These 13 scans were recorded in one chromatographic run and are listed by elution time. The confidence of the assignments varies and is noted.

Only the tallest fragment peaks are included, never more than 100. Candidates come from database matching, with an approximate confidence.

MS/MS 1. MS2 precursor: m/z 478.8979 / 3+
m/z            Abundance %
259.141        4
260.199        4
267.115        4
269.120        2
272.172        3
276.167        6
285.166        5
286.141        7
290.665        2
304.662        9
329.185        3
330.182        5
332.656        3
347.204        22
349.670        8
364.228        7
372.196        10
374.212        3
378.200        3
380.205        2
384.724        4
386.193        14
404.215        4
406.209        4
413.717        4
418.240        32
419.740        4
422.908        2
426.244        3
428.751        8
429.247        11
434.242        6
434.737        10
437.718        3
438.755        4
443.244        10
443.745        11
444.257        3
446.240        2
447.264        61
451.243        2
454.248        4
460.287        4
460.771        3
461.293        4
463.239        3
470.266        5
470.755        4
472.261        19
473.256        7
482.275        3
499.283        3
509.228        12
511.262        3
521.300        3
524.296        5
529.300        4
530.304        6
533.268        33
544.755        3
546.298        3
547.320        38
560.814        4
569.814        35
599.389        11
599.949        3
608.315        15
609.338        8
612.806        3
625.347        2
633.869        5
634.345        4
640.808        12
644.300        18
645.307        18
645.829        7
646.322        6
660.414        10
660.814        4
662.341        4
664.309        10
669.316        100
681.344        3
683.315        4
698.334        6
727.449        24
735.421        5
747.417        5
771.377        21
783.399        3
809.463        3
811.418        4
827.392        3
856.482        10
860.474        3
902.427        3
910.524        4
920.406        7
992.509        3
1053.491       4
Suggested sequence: PGARPEYMDAATR
Reliability: very high, 99%
PTMs: none | Chemical formula: C60H95N19O20S | Calculated mass: 1433.6721 Da | Source protein: Cytokinin riboside 5'-monophosphate phosphoribohydrolase (MXAN_4631, Q1D3H6) | Protein positions: 14-26
Peak identities: 276.167 -> y2, 347.204 -> y3, 418.240 -> y4, 533.268 -> y5, 664.309 -> y6, 332.656 -> y6^2, 640.808 -> y11^2, 669.316 -> y12^2, 608.315 -> b6, 304.662 -> b6^2, 771.377 -> b7, 386.193 -> b7^2, 902.427 -> b8, 509.228 -> b9^2, 259.141 -> y2-17, 330.182 -> y3-17, 285.166 -> internal GAR

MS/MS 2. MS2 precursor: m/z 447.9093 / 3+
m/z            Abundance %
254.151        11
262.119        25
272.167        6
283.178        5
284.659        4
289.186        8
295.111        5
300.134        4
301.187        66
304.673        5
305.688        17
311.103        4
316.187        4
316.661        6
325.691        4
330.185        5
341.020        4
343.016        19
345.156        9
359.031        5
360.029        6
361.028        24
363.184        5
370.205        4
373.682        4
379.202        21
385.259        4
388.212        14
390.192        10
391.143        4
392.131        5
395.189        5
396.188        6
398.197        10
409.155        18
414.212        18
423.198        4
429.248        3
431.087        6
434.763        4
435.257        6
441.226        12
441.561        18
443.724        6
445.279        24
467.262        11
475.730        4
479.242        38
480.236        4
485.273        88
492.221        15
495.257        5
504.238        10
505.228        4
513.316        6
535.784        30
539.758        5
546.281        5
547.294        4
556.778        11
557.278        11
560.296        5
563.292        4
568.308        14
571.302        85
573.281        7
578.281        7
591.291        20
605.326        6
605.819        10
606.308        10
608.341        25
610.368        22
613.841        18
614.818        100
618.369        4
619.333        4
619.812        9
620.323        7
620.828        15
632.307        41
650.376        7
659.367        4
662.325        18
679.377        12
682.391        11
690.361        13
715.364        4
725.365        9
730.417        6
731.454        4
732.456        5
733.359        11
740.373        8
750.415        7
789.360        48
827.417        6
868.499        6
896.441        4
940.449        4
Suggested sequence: LSALAEPEREAR
Reliability: high, 90%
PTMs: none | Chemical formula: C56H96N18O20 | Calculated mass: 1340.7048 Da
Peak identities: 379.202 -> y6^2, 443.724 -> y7^2, 479.242 -> y8^2, 535.784 -> y9^2, 571.302 -> y10^2, 614.818 -> y11^2, 740.373 -> y6-17, 940.449 -> y8-17, 605.819 -> y11-18^2, 606.308 -> y11-17^2, 254.151 -> b3-18

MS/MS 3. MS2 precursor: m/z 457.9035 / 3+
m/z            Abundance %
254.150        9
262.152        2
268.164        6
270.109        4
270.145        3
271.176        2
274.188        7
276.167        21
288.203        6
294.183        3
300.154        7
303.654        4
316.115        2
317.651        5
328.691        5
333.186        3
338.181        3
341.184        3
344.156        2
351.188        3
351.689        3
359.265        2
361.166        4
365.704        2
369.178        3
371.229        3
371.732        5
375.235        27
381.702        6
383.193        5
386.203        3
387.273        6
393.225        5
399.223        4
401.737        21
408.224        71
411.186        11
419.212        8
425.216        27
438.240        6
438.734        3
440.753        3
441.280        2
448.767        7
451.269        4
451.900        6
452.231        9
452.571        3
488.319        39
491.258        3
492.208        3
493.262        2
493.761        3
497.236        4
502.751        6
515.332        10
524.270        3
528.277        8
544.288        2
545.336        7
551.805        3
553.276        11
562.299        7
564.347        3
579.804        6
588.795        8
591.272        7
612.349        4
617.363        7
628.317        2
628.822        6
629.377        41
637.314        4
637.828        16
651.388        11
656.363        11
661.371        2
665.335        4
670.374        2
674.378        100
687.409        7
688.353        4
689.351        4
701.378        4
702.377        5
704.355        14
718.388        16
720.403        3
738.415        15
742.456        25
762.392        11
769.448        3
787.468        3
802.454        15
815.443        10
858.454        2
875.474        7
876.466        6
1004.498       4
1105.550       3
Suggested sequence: PGDVQHSSLLYR
Reliability: high, 90%
PTMs: none | Chemical formula: C60H94N18O19 | Calculated mass: 1370.6943 Da | Source protein: Lipoprotein (MXAN_6225, Q1CZ17) | Protein positions: 320-331
Peak identities: 338.181 -> y2, 451.269 -> y3, 564.347 -> y4, 651.388 -> y5, 738.415 -> y6, 875.474 -> y7, 438.240 -> y7^2, 551.805 -> y9^2, 637.828 -> y11^2, 270.109 -> b3, 369.178 -> b4, 497.236 -> b5, 317.651 -> b6^2, 361.166 -> b7^2, 720.403 -> y6-18, 858.454 -> y7-17, 493.262 -> y8-18^2, 493.761 -> y8-17^2, 628.822 -> y11-18^2, 341.184 -> a4, 451.900 -> parent-18^3, 452.231 -> parent-17^3

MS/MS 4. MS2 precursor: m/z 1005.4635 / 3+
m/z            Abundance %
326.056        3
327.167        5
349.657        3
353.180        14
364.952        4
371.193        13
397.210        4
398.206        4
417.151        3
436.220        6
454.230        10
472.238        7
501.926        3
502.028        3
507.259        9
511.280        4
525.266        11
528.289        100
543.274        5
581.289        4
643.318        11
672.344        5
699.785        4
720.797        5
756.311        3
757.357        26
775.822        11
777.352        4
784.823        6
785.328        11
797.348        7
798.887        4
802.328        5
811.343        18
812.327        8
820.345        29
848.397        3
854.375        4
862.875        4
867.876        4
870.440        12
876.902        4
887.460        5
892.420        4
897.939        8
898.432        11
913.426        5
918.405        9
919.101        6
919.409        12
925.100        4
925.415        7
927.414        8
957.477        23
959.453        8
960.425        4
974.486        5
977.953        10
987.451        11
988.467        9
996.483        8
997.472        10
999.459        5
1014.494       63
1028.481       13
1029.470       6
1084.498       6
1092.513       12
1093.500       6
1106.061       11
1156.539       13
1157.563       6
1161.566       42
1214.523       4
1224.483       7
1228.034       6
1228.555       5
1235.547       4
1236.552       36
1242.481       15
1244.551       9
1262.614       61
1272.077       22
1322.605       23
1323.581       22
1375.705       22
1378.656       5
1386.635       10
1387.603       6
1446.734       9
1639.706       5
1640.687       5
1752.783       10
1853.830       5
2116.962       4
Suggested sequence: unknown

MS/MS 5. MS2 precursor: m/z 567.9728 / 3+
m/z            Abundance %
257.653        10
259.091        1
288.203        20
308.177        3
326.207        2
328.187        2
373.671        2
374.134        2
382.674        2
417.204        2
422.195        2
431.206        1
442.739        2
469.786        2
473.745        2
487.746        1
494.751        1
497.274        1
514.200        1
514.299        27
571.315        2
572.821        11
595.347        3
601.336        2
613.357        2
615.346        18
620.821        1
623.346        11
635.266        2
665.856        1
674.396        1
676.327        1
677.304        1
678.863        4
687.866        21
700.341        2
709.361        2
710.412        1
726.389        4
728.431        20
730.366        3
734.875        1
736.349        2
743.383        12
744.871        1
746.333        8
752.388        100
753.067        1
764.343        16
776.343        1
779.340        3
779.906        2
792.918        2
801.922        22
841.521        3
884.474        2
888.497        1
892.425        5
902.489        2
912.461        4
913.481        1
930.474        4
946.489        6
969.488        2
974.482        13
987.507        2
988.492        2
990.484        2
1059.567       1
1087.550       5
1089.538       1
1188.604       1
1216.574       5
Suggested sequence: no reliable match

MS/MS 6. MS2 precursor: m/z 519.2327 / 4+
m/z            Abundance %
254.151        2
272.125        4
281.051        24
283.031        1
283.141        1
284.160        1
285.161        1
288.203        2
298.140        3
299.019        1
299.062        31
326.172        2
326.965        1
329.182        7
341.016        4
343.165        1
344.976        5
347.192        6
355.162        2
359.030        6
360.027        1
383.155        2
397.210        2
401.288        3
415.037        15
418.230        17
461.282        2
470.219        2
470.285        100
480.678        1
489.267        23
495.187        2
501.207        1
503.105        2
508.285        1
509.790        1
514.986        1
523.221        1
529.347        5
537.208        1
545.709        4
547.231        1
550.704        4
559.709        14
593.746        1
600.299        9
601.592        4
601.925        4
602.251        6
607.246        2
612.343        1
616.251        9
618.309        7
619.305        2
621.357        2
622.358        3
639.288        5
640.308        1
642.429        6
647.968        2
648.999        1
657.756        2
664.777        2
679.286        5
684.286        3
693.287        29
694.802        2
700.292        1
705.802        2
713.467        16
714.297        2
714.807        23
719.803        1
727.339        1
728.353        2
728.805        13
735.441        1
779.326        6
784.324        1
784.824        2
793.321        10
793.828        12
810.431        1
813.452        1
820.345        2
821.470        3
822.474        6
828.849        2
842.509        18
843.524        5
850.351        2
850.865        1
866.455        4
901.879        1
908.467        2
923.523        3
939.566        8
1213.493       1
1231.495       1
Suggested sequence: GTLYDSWQEIPGAEAAEAK with a calcium ion in place of two protons (+37.947 Da) (unlocalised)
Reliability: low, 40%
Peak identities: 347.192 -> y3, 418.230 -> y4, 489.267 -> y5, 618.309 -> y6, 820.345 -> y15^2, 901.879 -> y16^2, 1231.495 -> b10, 329.182 -> y3-18, 600.299 -> y6-18, 728.353 -> y8-18, 254.151 -> b3-18, 1213.493 -> b10-18

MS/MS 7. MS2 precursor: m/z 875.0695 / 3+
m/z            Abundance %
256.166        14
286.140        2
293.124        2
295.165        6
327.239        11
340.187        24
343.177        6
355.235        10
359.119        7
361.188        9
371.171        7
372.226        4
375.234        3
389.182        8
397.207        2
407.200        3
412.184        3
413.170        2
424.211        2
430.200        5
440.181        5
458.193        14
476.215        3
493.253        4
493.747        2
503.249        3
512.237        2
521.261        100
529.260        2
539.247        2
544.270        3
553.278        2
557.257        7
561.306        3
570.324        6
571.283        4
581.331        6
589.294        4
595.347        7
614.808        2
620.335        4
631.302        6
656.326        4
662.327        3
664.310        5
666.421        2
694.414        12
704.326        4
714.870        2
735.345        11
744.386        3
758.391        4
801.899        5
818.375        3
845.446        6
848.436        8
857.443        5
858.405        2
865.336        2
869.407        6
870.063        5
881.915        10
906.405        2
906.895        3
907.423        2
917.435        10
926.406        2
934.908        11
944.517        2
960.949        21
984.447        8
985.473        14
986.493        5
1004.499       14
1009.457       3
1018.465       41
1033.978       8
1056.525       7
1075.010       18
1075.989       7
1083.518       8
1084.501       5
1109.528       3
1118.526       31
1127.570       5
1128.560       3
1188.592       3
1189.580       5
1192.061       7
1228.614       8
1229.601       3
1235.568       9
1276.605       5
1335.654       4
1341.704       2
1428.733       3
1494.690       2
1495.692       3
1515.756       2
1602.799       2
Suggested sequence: GDADVVVVGGMESMSNAPYISHTMR
Reliability: very high, 99%
PTMs: none | Chemical formula: C109H175N31O38S3 | Calculated mass: 2622.1876 Da | Source protein: acetyl-CoA C-acetyltransferase (MXAN_3791, Q1D5V0) | Protein positions: 106-130
Peak identities: 407.200 -> y3, 544.270 -> y4, 631.302 -> y5, 744.386 -> y6, 1004.499 -> y8, 1189.580 -> y10, 1276.605 -> y11, 704.326 -> y12^2, 1494.690 -> y13, 906.405 -> y16^2, 934.908 -> y17^2, 984.447 -> y18^2, 1033.978 -> y19^2, 1083.518 -> y20^2, 359.119 -> b4, 458.193 -> b5, 557.257 -> b6, 656.326 -> b7, 986.493 -> y8-18, 493.747 -> y8-18^2, 529.260 -> y9-18^2, 926.406 -> y17-17^2, 1075.010 -> y20-17^2, 440.181 -> b5-18, 539.247 -> b6-18, 869.407 -> parent-17^3, 256.166 -> internal VVG, 286.140 -> internal ADV, 355.235 -> internal VVVG, 1495.692 -> y13+i

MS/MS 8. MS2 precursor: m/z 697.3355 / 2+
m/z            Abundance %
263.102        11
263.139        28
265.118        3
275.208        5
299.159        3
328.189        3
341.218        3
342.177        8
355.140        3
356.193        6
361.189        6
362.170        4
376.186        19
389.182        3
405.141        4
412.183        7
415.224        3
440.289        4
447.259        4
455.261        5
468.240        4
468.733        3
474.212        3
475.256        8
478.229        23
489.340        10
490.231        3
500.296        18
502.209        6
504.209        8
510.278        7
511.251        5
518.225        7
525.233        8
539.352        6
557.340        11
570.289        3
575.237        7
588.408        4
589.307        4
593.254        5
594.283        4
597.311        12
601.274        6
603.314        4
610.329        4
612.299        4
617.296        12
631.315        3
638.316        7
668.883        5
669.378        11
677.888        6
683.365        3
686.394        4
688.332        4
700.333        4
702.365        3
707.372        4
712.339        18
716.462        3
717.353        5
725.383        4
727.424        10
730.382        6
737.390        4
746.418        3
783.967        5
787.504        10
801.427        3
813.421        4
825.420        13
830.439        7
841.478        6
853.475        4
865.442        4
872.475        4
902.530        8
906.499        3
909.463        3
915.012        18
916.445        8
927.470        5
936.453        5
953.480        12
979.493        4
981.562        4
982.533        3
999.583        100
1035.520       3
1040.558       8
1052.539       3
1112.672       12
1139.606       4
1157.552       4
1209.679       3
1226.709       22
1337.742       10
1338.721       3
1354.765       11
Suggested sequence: VLSDMAIADPSGFA
Reliability: moderate, 80%
Peak identities: 478.229 -> y5, 593.254 -> y6, 415.224 -> b4, 617.296 -> b6, 730.382 -> b7, 801.427 -> b8, 916.445 -> b9, 1157.552 -> b12, 688.332 -> parent-18^2

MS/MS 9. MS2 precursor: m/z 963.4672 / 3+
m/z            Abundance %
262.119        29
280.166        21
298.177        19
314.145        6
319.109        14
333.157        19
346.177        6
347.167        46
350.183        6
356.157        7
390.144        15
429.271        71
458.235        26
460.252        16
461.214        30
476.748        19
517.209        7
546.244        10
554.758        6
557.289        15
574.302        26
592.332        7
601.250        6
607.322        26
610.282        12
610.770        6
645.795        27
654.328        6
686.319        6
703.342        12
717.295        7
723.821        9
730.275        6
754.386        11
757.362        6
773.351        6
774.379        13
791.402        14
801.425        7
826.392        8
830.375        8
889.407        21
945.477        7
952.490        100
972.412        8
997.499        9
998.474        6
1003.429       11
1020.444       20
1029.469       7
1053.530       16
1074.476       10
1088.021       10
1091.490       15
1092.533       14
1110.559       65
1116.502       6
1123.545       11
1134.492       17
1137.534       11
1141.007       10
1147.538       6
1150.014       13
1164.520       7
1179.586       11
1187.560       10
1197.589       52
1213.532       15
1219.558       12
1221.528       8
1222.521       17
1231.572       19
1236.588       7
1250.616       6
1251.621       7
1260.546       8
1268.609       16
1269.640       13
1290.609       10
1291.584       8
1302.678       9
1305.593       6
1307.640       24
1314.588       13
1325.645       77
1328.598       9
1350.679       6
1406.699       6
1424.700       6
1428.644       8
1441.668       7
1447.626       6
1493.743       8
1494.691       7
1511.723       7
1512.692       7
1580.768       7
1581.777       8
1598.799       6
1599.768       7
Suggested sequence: FNAQIEADMAQASSVGASGTPTFFIN[Deamidated]GR
Reliability: high, 90%
PTMs: deamidation on N26 | Chemical formula: C125H190N34O43S | Calculated mass: 2887.3447 Da | Source protein: DSBA-like thioredoxin domain protein (MXAN_3206, Q1D7G6) | Protein positions: 494-521
Peak identities: 347.167 -> y3, 460.252 -> y4, 607.322 -> y5, 754.386 -> y6, 952.490 -> y8, 476.748 -> y8^2, 1053.530 -> y9, 1110.559 -> y10, 1197.589 -> y11, 1325.645 -> y13, 1424.700 -> y14, 1598.799 -> y16, 262.119 -> b2, 333.157 -> b3, 461.214 -> b4, 574.302 -> b5, 703.342 -> b6, 774.379 -> b7, 889.407 -> b8, 1020.444 -> b9, 1091.490 -> b10, 1219.558 -> b11, 1092.533 -> y10-18, 1179.586 -> y11-18, 1250.616 -> y12-18, 1307.640 -> y13-18, 654.328 -> y13-18^2, 1406.699 -> y14-18, 1493.743 -> y15-18, 1580.768 -> y16-18, 1581.777 -> y16-17, 1305.593 -> y26-17^2, 686.319 -> b6-17, 757.362 -> b7-17, 1003.429 -> b9-17, 1447.626 -> b14-17, 314.145 -> internal NAQ, 346.177 -> internal PTF, 1251.621 -> y12-18+i

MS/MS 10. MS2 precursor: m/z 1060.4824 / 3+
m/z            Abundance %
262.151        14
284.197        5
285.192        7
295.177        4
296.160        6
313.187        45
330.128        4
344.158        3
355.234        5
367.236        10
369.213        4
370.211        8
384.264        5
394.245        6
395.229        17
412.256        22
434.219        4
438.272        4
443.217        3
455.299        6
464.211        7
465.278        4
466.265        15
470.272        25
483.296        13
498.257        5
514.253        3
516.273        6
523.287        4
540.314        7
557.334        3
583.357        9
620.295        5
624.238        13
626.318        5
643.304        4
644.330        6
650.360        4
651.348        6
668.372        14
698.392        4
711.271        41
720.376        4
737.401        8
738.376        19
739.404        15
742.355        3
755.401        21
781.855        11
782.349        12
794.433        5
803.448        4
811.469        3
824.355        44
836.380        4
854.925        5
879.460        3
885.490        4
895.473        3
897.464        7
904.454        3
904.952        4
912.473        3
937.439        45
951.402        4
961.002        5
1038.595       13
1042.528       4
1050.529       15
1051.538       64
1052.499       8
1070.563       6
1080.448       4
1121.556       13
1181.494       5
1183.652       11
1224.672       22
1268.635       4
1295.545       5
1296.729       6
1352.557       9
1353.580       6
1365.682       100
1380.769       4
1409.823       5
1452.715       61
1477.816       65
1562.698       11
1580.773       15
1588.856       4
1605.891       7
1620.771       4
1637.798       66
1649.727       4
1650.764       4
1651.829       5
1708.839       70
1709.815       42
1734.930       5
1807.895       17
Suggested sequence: EEALAEVGLLDEQMSPLGNTEDTDWC[Carbamidomethyl]VR as its M+2 isotope
Reliability: moderate, 80%
Close rivals: EEALAEVGLLDEQ[Deamidated]MSPLGNTEDTDWC[Carbamidomethyl]VR as its M+1 isotope (very low, 10%)
Source protein: Glycosyl transferase, group 2 family protein (MXAN_1036, Q1DDH6) | Protein positions: 183-210
Peak identities, assuming the first: 434.219 -> y3, 620.295 -> y4, 836.380 -> y6, 951.402 -> y7, 1080.448 -> y8, 1181.494 -> y9, 1295.545 -> y10, 1352.557 -> y11, 1562.698 -> y13, 781.855 -> y13^2, 1649.727 -> y14, 330.128 -> b3, 443.217 -> b4, 514.253 -> b5, 643.304 -> b6, 742.355 -> b7, 912.473 -> b9, 1807.895 -> b17-18

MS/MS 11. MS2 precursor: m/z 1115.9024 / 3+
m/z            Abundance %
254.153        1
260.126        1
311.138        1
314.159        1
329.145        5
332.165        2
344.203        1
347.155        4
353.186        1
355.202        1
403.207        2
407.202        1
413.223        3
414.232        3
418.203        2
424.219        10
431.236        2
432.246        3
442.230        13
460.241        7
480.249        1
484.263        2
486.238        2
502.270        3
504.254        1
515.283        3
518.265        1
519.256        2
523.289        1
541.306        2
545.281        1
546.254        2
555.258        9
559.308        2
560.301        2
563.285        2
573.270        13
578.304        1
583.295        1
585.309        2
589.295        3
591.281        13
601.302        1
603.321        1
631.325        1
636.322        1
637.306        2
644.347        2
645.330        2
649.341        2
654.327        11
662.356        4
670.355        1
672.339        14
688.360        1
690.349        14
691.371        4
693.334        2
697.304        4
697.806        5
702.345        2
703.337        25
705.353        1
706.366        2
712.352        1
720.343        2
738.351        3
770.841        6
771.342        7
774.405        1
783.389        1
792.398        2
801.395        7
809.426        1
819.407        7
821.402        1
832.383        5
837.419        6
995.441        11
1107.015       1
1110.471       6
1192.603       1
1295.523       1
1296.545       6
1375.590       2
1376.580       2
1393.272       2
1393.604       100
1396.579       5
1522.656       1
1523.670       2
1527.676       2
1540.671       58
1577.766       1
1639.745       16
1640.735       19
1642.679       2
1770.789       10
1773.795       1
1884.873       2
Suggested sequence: VAELAAEKSEAQGALEAVQEQYQQAIADVER as its M+1 isotope
Reliability: low, 60%
Close rivals: VGEFFASDPLSLRLHYDLHTAIRGSHHNR (very low, 15%)
Peak identities, assuming the first: 518.265 -> y4, 589.295 -> y5, 1192.603 -> y10, 1577.766 -> y13, 442.230 -> y8-18^2

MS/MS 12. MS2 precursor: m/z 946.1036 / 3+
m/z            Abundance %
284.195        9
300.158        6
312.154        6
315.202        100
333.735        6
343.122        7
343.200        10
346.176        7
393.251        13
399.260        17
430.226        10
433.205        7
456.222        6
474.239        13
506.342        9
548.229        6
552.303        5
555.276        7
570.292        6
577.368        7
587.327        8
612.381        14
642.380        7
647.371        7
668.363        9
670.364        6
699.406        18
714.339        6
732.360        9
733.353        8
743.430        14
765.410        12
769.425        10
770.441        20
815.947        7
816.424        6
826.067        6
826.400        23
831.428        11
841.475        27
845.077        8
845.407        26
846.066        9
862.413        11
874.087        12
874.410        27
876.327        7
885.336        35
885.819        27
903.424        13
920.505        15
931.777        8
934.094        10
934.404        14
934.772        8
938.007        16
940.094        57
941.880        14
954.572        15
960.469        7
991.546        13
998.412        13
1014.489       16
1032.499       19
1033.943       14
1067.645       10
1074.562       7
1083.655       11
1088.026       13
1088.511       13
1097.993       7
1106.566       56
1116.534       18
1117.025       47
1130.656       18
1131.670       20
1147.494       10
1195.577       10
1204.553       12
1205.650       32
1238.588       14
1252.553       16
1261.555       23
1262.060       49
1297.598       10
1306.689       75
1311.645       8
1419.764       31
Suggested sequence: ESSGPFGFNAATGTYEDLLAAGVIDPAK and a calcium ion in place of two protons (+37.947 Da), position not fixed by the fragments
Reliability: low, 40%
Peak identities: 315.202 -> y3, 430.226 -> y4, 642.380 -> y6, 699.406 -> y7, 770.441 -> y8, 841.475 -> y9, 954.572 -> y10, 1067.645 -> y11, 1014.489 -> y20^2, 1088.026 -> y21^2, 1116.534 -> y22^2, 1238.588 -> y24^2, 343.122 -> b4-18, 940.094 -> parent-18^3

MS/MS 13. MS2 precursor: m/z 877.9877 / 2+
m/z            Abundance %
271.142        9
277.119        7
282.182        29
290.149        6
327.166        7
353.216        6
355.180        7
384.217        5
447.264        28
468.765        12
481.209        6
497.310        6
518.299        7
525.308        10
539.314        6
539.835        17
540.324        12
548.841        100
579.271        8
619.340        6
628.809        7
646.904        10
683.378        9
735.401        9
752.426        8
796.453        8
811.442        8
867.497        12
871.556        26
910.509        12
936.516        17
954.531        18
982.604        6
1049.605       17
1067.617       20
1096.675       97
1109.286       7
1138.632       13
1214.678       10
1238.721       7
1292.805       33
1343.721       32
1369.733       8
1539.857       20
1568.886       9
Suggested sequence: AAQLLEQGVVEVAPLAF
Reliability: high, 90%
PTMs: none | Chemical formula: C81H131N19O24 | Calculated mass: 1753.9614 Da | Source protein: PhoH-like protein (MXAN_4738, Q1D373) | Protein positions: 215-231
Peak identities: 447.264 -> y4, 518.299 -> y5, 271.142 -> b3, 497.310 -> b5, 811.442 -> b8, 910.509 -> b9, 1138.632 -> b11

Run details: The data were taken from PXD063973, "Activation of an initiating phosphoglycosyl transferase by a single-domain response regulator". The sample is from Myxococcus xanthus DK 1622. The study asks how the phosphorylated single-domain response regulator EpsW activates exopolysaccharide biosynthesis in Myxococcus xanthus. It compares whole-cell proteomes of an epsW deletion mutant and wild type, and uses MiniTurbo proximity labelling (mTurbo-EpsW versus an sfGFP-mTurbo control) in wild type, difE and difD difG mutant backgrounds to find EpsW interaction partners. Recorded for this sample: strain: DK1622 background; material: cells. enzyme=trypsin. MS2 spectra: HCD, acquired on Orbitrap Exploris 480.